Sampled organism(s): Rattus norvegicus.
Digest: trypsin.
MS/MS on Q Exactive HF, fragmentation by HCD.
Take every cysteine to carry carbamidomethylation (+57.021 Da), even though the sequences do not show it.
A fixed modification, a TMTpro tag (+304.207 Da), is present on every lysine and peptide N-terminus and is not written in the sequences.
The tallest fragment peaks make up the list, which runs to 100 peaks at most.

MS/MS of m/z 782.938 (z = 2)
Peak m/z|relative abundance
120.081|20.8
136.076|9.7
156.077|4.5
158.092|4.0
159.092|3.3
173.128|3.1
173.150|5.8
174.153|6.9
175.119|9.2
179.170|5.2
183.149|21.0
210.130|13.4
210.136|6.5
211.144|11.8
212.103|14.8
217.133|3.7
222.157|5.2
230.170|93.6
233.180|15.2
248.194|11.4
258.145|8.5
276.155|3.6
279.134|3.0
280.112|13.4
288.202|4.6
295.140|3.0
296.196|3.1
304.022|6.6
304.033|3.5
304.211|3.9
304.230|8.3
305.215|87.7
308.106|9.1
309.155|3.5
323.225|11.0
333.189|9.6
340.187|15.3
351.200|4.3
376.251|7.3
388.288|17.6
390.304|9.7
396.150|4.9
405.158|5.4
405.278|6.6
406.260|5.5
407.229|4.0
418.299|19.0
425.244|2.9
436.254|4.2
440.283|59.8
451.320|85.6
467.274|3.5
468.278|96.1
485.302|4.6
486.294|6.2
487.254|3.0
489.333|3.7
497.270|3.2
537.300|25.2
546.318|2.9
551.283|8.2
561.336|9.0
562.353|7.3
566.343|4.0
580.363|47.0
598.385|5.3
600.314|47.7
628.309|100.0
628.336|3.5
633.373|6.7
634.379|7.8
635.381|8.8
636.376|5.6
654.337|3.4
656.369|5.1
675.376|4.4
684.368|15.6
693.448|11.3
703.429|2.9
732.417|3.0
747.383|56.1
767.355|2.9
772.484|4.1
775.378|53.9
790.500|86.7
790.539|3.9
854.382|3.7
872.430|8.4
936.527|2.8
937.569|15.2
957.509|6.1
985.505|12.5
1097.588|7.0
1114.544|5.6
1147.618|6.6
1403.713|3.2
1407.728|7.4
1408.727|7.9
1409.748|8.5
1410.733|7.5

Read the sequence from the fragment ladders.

In neutral form, the 2+ precursor at m/z 782.938 has a mass of 1563.861 Da.

We read the y series from the C-terminus, starting from water plus a proton (19.018):
y1 451.320: +432.302 = K(+304.21)
y2 580.363: +129.043 = E
y3 693.448: +113.085 = L/I
y4 790.500: +97.052 = P
y5 937.569: +147.069 = F
Difference between MH+ and the last y ion: 627.30 = maybe C(+57.02) + Y, after taking off the terminal +304.21; order not shown

b ions: N-terminus first, starting mass one proton (1.007):
b1 468.278: +467.271 = Y with the terminal +304.21
b2 628.309: +160.031 = C(+57.02)
b3 775.378: +147.069 = F
b4 872.430: +97.052 = P
The gap from the last b ion to the whole peptide (MH+, less water) is 674.43, which corresponds to unidentified residues

Sequence matched: YCFPIEK (theoretical mass 1563.862 Da). The mass differences alone cannot distinguish L from I.

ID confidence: 99%
Assigned peaks: 628.31 = b2 | 468.28 = b1 | 305.22 = tag ion | 790.50 = y4 | 451.32 = y1 | 440.28 = a1 | 747.38 = a3 | 775.38 = b3 | 600.31 = a2 | 580.36 = y2 | 183.15 = PI-CO internal | 120.08 = imm. F | 340.19 = PIE internal | 937.57 = y5 | 280.11 = CF-CO internal | 211.14 = PI internal | 693.45 = y3 | 136.08 = imm. Y | 308.11 = CF internal | 872.43 = b4 | 562.35 = y2-H2O | 405.16 = CFP internal | 772.48 = y4-H2O | 487.25 = FPIE internal